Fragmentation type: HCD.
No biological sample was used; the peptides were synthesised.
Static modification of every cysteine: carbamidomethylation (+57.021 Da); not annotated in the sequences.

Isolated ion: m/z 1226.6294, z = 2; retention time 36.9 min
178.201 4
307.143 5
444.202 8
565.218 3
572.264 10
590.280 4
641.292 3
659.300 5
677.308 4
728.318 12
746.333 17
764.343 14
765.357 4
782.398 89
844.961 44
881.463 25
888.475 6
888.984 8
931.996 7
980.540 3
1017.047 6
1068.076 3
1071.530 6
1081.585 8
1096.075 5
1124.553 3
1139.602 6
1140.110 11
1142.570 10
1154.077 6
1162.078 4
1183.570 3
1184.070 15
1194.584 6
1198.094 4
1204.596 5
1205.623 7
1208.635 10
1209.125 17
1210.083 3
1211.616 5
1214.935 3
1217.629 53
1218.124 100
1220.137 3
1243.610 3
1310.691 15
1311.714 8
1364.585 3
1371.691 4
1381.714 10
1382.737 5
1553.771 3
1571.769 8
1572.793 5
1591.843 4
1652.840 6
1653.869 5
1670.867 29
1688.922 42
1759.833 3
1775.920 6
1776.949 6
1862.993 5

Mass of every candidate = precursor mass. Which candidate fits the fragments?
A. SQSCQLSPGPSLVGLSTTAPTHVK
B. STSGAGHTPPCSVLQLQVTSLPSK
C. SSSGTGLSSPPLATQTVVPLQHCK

Answer C: SSSGTGLSSPPLATQTVVPLQHCK. Matched fragment ions of the b and y series: 0 for A, 0 for B and 28 for C.

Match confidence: confident, 99%
Marked peaks: 307.14 = y2; 444.20 = y3; 572.26 = y4; 590.28 = b7; 659.30 = b8-H2O; 677.31 = b8; 746.33 = b9-H2O; 764.34 = b9; 765.36 = y6-NH3; 782.40 = y6; 844.96 = y15 2+; 881.46 = y7; 888.48 = y16 2+; 888.98 = y16 2+ 13C; 932.00 = y17 2+; 980.54 = y8; 1017.05 = y19 2+; 1071.53 = b12; 1081.59 = y9; 1096.08 = y21 2+; 1124.55 = b13-H2O; 1139.60 = y22 2+; 1140.11 = y22 2+ 13C; 1142.57 = b13; 1217.63 = precursor-H2O 2+; 1218.12 = precursor-NH3 2+; 1243.61 = b14; 1310.69 = y11; 1371.69 = b15; 1381.71 = y12; 1553.77 = b17-H2O; 1571.77 = b17; 1591.84 = y14; 1652.84 = b18-H2O; 1670.87 = b18; 1688.92 = y15; 1775.92 = y16; 1862.99 = y17